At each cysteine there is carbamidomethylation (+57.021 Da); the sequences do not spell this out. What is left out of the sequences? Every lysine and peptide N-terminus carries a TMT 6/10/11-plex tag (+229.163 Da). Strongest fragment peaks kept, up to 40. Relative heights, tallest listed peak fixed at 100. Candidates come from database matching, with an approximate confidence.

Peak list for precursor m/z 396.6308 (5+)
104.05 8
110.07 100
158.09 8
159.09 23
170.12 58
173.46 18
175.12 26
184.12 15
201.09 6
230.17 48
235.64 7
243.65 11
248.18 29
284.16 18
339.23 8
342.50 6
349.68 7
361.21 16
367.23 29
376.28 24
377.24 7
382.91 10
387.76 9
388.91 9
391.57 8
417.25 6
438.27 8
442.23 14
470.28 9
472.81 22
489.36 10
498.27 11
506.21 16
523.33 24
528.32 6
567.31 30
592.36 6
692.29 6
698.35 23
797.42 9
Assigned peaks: {"y1+": 175.12, "y3+": 417.25, "y4++": 387.76, "y6++": 472.81, "y7++": 523.33, "b1+": 367.23, "b1++": 184.12, "b2+": 438.27, "b3+": 567.31, "b3++": 284.16, "b4+": 698.35, "b4++": 349.68, "b5+": 797.42, "y1-NH3+": 158.09, "a1+": 339.23, "internal AE": 201.09, "Imm-M": 104.05, "Imm-H": 110.07, "intact tag": 230.17}
Suggested sequence: HAEMVHTGLKLER [very strong, 99%]
Molecular formula: C81[13C]8H149N23[15N]2O23S; Calculated monoisotopic mass: 1978.1188 Da; Matched intensity: 57%; Backbone bonds with an ion: 10 of 12; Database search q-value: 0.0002; Protein match: Adenylyl cyclase-associated protein 1 (CAP1, Q01518); Protein's organism: Homo sapiens; Measured neutral mass: 1978.118 Da; Residues the ladder does not order: G8-L9, L11-E12

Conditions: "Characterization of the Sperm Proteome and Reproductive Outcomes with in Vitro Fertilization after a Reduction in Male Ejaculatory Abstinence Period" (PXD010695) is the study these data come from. Origin (species): Homo sapiens. Sample details: material: sperm from semen; clinical group: normal. The peptides result from digestion with trypsin. Instrument and fragmentation method: Orbitrap Fusion, HCD.